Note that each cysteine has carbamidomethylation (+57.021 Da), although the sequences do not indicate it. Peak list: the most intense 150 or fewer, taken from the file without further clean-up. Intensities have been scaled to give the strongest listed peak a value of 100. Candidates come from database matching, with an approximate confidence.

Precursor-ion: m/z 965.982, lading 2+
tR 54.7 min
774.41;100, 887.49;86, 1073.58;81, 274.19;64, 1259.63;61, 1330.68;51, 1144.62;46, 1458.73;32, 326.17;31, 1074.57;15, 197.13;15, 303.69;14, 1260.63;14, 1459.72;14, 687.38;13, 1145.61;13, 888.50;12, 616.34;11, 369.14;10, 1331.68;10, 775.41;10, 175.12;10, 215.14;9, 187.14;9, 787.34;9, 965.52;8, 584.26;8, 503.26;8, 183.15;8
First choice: LTEEQADAWLSALNDVR (0.99)
Elemental formula: C83H131N23O30; Calculated monoisotopic mass: 1929.9432 Da; Explained intensity: 91%; Bond coverage: 13 of 16; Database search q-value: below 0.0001; From protein: DUF2017 domain-containing protein (RAM_39645, A0A9R0P4W8); Position in protein: 123-139
Identified fragments: 175.12: y1; 187.14: a2; 197.13: b2-H2O; 215.14: b2; 274.19: y2; 326.17: b3-H2O; 503.26: y4; 584.26: b5-NH3; 616.34: y5; 687.38: y6; 774.41: y7; 775.41: y7 isotope; 787.34: b7; 887.49: y8; 888.50: y8 isotope; 1073.58: y9; 1144.62: y10; 1145.61: y10 isotope; 1259.63: y11; 1260.63: y11 isotope; 1330.68: y12; 1331.68: y12 isotope; 1458.73: y13

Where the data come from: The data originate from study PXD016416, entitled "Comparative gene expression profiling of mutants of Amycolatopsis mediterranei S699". The biological material was derived from Amycolatopsis mediterranei S699. Conditions of this sample: material: cells. The proteins were cleaved with trypsin. Run on Q Exactive.